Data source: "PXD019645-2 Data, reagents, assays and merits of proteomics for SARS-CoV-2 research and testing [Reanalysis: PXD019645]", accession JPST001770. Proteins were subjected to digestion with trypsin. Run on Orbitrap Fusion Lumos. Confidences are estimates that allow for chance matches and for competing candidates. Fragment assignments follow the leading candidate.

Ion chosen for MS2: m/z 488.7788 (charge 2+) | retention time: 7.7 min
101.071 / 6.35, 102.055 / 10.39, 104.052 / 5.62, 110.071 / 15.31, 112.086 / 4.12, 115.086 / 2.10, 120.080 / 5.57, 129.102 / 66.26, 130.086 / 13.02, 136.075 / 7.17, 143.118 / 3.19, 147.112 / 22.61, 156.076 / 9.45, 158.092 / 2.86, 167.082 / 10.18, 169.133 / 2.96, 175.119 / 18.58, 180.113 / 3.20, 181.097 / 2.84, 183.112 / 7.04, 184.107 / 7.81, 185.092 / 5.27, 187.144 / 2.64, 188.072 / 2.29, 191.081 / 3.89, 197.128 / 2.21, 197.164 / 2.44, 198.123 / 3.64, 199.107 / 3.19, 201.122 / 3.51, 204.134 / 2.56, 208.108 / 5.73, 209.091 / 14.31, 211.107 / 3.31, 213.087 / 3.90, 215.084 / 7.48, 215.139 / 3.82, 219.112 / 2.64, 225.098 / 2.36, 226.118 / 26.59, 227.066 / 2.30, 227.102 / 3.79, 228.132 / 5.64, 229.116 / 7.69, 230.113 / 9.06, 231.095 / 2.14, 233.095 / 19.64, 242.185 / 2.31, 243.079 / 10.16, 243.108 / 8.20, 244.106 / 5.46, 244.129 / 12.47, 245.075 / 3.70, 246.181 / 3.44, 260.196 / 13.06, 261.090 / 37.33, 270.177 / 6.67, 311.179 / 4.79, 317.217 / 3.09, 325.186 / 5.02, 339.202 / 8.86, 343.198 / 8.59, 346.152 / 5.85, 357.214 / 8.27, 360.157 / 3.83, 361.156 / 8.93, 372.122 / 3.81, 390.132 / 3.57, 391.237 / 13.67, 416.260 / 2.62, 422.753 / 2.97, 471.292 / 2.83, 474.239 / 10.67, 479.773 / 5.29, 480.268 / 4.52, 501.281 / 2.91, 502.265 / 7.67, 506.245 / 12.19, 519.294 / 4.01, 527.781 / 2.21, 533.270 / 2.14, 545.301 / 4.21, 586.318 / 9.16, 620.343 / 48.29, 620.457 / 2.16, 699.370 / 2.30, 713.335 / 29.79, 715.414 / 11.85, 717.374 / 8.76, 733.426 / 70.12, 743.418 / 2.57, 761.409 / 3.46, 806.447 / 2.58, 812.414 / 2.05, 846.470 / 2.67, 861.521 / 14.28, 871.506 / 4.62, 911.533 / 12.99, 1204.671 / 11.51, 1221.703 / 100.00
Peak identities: y1 = 147.112; y2 = 260.196; y3 = 391.237; y4 = 519.294; y5 = 620.343; y6 = 733.426; y7 = 861.521; b2 = 244.129; b3 = 357.214; b5 = 586.318; y1-H2O = 129.102; y1-NH3 = 130.086; y2-H2O = 242.185; y4-H2O = 501.281; y4-NH3 = 502.265; y6-H2O = 715.414; y7-NH3++ = 422.753; b2-H2O = 226.118; b2-NH3 = 227.102; b3-H2O = 339.202; precursor-H2O++ = 479.773; precursor-NH3++ = 480.268; internal LTQ-H2O = 325.186; internal LTQ = 343.198; internal TQM = 361.156; internal KLTQ = 471.292; internal LTQM = 474.239; imm. Q = 101.071; imm. M = 104.052
Likeliest peptide: DKLTQMLK
Conf.: very strong
Mods: none | Formula: C42H77N11O13S | Calculated monoisotopic mass: 975.5423 Da | Mass error: +0.8 ppm | Intensity explained: 44% | Bonds covered: 7 of 7 | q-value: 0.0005 | Order not fixed by the main ion series: none